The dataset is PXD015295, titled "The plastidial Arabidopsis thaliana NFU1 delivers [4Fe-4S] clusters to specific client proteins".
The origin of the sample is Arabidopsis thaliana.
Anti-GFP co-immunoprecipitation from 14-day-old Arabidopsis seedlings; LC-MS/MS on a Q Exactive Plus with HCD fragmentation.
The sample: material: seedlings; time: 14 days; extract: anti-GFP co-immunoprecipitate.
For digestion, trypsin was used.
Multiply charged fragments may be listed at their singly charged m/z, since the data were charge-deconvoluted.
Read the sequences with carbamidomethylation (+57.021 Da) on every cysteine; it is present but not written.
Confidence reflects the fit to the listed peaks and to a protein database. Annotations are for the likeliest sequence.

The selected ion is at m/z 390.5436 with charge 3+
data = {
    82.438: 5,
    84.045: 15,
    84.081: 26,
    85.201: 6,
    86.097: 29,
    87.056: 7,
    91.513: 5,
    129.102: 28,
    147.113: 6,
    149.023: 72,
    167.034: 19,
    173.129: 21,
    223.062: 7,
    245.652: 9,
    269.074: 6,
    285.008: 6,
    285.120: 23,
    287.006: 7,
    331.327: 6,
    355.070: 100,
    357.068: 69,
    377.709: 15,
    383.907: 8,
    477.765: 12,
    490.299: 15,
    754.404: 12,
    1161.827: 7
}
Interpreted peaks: 86.097 (imm. L/I); 129.102 (y1-H2O); 84.081 (imm. K-NH3); 285.120 (b3-H2O); 490.299 (y4); 377.709 (y6++); 477.765 (y8++); 754.404 (y6); 245.652 (y4++); 87.056 (a1); 147.113 (y1)
Peptide: NTSITYKNTK, probability 90%
Mods: none; Formula: C50H84N14O18; Precursor error: +0.1 ppm; Intensity explained: 34%; Bonds covered: 4 of 9; Precursor neutral mass: 1168.609 Da; Order not fixed by the main ion series: N1-T2, S3-I4, T5-Y6, K7-T9